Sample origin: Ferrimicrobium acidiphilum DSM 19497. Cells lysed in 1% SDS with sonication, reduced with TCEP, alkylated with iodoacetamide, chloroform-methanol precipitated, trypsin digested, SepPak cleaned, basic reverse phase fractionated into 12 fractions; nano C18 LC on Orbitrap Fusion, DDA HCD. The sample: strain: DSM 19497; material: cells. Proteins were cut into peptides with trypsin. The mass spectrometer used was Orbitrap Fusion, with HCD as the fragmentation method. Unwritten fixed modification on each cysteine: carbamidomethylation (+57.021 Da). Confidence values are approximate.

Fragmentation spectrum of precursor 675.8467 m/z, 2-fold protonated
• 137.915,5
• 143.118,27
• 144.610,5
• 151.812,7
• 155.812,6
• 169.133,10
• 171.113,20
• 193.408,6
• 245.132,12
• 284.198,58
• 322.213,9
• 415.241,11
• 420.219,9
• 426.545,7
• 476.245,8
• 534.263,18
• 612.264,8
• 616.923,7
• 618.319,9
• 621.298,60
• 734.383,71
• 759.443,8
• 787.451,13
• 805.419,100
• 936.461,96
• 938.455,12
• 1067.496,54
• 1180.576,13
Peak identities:
y4	420.219
y5	534.263
y6	621.298
y7	734.383
y8	805.419
y9	936.461
y10	1067.496
y11	1180.576
b2	171.113
b3	284.198
b4	415.241
a2	143.118
int LM	245.132
Ranked matches:
#1 GILMMALSNSTGR, very strong, 99%
Modified residues: none; Monoisotopic mass: 1349.6795 Da; Intensity explained: 82%; Backbone bonds with an ion: 8 of 12; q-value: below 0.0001; Protein: Glutamine-dependent NAD(+) synthetase (nadE, A0A0D8FV23); Taxon: Ferrimicrobium acidiphilum; Measured neutral mass: 1349.679 Da; Residues whose order the peaks leave open: G1-I2, S10-R13